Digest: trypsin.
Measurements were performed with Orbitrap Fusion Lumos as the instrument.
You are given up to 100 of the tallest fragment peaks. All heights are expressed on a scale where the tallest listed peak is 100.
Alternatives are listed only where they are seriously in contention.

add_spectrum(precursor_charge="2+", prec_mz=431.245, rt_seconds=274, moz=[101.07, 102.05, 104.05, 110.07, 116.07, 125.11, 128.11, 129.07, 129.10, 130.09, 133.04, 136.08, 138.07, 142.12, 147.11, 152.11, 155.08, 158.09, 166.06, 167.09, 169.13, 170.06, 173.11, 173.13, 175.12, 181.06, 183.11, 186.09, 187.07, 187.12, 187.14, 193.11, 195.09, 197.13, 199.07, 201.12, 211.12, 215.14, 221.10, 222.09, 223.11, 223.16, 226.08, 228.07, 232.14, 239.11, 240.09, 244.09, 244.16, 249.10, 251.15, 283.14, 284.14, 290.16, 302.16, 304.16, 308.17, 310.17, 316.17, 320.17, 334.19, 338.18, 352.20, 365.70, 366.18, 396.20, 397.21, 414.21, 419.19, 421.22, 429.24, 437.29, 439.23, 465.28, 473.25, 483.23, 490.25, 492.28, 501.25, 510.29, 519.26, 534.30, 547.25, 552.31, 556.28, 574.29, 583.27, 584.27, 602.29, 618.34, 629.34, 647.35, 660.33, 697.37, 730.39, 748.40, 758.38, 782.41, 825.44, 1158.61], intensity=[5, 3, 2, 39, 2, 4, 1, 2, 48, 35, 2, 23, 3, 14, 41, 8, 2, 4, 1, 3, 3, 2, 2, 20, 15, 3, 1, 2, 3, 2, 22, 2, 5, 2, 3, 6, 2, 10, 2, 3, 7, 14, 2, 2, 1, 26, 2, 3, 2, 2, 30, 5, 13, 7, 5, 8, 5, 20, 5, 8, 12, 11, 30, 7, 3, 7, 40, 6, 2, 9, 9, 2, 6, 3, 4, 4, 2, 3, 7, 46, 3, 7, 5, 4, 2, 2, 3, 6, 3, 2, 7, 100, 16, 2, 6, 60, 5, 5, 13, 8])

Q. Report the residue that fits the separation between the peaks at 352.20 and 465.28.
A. They sit 113.08 apart, and that matches leucine or isoleucine (L/I) (residue mass 113.08).

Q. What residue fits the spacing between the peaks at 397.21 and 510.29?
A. The residue mass of leucine or isoleucine (L/I) is 113.08, which matches the gap of 113.08.

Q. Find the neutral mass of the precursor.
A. 860.475 Da, i.e. (m/z − 1.00728) × 2.

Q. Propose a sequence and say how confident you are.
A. {"LTHLSYK": "very high, 99%"}

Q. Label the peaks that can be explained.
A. {"imm H": 110.07, "y1-H2O": 129.10, "y1-NH3": 130.09, "imm Y": 136.08, "y1": 147.11, "internal LS-CO": 173.13, "internal LS-H2O": 183.11, "a2": 187.14, "b2-H2O": 197.13, "internal LS": 201.12, "internal TH-CO": 211.12, "b2": 215.14, "internal TH-H2O": 221.10, "internal HL-CO": 223.16, "internal TH": 239.11, "internal HL": 251.15, "y2": 310.17, "internal HLS-H2O": 320.17, "b3-H2O": 334.19, "internal HLS": 338.18, "b3": 352.20, "y6-H2O++": 365.70, "y3": 397.21, "a4": 437.29, "internal THLS": 439.23, "b4": 465.28, "y4-H2O": 492.28, "internal HLSY": 501.25, "y4": 510.29, "b5-H2O": 534.30, "b5": 552.31, "y5-H2O": 629.34, "y5": 647.35, "b6-H2O": 697.37, "y6-H2O": 730.39, "y6": 748.40}